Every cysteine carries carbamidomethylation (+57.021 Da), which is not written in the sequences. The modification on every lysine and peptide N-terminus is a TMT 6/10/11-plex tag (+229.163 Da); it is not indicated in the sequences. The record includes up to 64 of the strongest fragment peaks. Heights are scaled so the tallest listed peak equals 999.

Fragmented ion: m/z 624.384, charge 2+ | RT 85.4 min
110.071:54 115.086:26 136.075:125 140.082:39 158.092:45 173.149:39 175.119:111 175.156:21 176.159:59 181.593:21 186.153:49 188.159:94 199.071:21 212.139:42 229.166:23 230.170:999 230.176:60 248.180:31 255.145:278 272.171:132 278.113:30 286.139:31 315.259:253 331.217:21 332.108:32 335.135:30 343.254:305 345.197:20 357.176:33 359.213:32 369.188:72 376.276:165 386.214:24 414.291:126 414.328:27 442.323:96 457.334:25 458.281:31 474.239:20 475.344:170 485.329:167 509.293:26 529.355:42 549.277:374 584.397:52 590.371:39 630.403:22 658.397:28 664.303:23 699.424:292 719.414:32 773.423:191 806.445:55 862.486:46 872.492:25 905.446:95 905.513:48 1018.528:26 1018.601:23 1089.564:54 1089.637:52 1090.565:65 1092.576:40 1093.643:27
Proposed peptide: LVSEDVK (secure, 99%)
Formula: C50[13C]8H100N10[15N]2O17 | Monoisotopic mass: 1246.7538 Da | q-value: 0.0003 | Organism: Sus scrofa | Neutral mass: 1246.753 Da | Order not fixed by the main ion series: none
Peak annotations: whole tag 230.170; a1 315.259; internal SED 332.108; b1 343.254; y1 376.276; a2 414.328; b2 442.323; y2-H2O 457.334; y2 475.344; b3 529.355; y3 590.371; a4 630.403; b4 658.397; y4 719.414; b5 773.423; y5 806.445; b6 872.492; y6 905.513

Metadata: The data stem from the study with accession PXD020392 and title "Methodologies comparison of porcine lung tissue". Species: Sus scrofa domesticus. Sample conditions: material: lung tissue; tmt mix: control and hydrogen sulfide inhalation lung samples; fraction: fraction 4. The peptides result from digestion with trypsin. Acquisition details: instrument Orbitrap Fusion Lumos, fragmentation HCD.